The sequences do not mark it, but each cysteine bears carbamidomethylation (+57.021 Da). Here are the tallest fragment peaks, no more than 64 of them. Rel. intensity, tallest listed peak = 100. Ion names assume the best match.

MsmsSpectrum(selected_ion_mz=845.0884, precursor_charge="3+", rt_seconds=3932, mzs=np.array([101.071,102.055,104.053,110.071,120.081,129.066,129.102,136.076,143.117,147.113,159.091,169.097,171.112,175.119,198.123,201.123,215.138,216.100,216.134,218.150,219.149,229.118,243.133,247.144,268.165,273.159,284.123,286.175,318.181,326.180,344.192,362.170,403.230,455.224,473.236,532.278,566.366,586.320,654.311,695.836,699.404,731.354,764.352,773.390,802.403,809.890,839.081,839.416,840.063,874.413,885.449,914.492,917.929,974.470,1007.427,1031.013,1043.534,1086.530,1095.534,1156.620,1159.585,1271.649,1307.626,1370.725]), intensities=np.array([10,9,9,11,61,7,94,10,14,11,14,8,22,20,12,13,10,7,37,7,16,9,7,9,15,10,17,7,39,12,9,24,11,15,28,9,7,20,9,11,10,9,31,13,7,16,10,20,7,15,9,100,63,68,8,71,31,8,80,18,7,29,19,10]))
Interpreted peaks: a2 (101.07) | E immonium (102.06) | M immonium (104.05) | b2 (129.07) | y1 (175.12) | SK-H2O internal (198.12) | LS internal (201.12) | EI-CO internal (215.14) | b3 (216.10) | SK internal (216.13) | EV internal (229.12) | EI internal (243.13) | b4-H2O (326.18) | b4 (344.19) | b5-H2O (455.22) | b5 (473.24) | b6 (586.32) | y11++ (695.84) | b7 (699.40) | y6 (764.35) | y19+++ (773.39) | y20+++ (802.40) | y13++ (809.89) | prec-H2O+++ (839.08) | prec-NH3+++ (839.42) | y14++ (874.41) | b16++ (885.45) | y15++ (917.93) | y16++ (974.47) | y8 (1007.43) | y17++ (1031.01) | y18-H2O++ (1086.53) | y18++ (1095.53) | y19++ (1159.59)
Best candidate: GASKEILSEVERNLQDAMQVCR, probability 0.99
Formula: C103H177N33O37S2 | Calculated mass: 2532.2425 Da | Explained intensity: 51% | Bond coverage: 12 of 21 | Protein: T-complex protein 1 subunit gamma (CCT3, P49368) | Position in protein: 378-399

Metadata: Material from Homo sapiens was analysed. Experimental condition: material: ejaculated spermatozoa. Protease: trypsin. Fragmentation | HCD.